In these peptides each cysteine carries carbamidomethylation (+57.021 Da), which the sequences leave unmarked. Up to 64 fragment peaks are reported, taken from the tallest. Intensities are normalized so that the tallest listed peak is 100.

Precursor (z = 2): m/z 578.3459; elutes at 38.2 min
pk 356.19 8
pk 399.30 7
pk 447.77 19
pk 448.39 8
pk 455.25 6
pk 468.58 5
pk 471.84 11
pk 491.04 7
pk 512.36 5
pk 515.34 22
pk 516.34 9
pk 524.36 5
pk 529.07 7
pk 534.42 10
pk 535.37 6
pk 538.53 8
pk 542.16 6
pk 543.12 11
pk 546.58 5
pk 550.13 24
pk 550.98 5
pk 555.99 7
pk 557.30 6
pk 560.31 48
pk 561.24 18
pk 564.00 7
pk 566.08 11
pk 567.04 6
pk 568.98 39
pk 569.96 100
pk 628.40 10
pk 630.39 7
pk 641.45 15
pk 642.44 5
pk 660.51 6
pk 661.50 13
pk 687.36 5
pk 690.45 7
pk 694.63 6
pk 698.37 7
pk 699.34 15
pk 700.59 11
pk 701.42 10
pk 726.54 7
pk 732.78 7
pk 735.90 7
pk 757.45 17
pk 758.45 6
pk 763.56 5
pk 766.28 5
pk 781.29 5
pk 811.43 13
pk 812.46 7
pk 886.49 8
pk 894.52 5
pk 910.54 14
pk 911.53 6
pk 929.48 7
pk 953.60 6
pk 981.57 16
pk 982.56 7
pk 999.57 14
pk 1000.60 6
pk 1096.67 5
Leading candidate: RLELEGLVAR - 0.99
PTMs: none
Molecular formula: C50H90N16O15
Calculated mass: 1154.6772 Da
Mass error: +0.1 ppm
Backbone bonds with an ion: 9 of 9
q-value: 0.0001
Precursor neutral mass: 1154.677 Da
Peak labels:
- parent-H2O 2+, 568.98
- y5, 515.34
- y7, 757.45
- b9, 981.57
- b5, 641.45
- b8, 910.54
- y9, 999.57
- b7, 811.43
- y5 13C, 516.34
- y8, 886.49
- b6, 698.37
- b3, 399.30
- b7 13C, 812.46
- y7 13C, 758.45
- b8 13C, 911.53
- a9, 953.60
- y9 13C, 1000.60
- b5 13C, 642.44
- b4, 512.36

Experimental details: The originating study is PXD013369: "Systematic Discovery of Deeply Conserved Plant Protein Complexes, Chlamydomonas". The biological material was derived from Chlamydomonas reinhardtii. Native lysis (liquid N2 grinding, freeze-thaw, NP40 buffer, sonication) or CelLytic PN nuclear extraction; SEC (BioSep-SEC-s4000) or mixed-bed ion exchange (PolyWAX-PolyWAX-PolyCAT); trypsin digestion (SP3 or in solution); C18 desalting; 75 min topspeed CID LC-MS/MS on Orbitrap Fusion or Fusion Lumos. The sample: run type: fraction series; material: whole cells; fraction: 50. The protease here was trypsin. MS/MS fragmentation: CID. Fragments were measured at unit resolution, so match them within 0.5 m/z.